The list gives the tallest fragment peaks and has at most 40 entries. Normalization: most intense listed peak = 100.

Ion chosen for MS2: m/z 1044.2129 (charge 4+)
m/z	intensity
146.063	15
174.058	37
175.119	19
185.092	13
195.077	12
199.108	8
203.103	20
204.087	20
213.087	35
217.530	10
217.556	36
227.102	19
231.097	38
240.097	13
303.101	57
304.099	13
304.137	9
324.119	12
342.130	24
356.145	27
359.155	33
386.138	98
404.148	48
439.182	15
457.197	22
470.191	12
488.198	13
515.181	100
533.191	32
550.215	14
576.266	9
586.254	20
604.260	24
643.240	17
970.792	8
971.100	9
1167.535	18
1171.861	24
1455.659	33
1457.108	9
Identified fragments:
146.063 → a1
174.058 → b1
175.119 → y1
199.108 → int PE-CO
203.103 → int ET-CO
213.087 → int ET-H2O
227.102 → int PE
231.097 → int ET
303.101 → b2
356.145 → int PEE
359.155 → int TEQ
386.138 → b3-H2O
404.148 → b3
488.198 → int ETEQ
515.181 → b4-H2O
533.191 → b4
604.260 → int PEETF
643.240 → b5-H2O
1167.535 → y9
1171.861 → y30+++
1455.659 → y25++
Peptide candidates:
#1 [Acetyl]-METEQPEETFPNTETNGEFGKRPAEDMEEEQAFKR, toss-up, 60%
#2 anything else, toss-up, 40%
Precursor neutral mass: 4172.822 Da

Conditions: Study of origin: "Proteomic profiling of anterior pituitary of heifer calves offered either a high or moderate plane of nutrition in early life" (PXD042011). Species: Bos taurus. Recorded for this sample: material: anterior pituitary; time: 21 weeks of age. Proteolytic enzyme: trypsin. The instrument was Q Exactive HF, and the fragmentation method was HCD.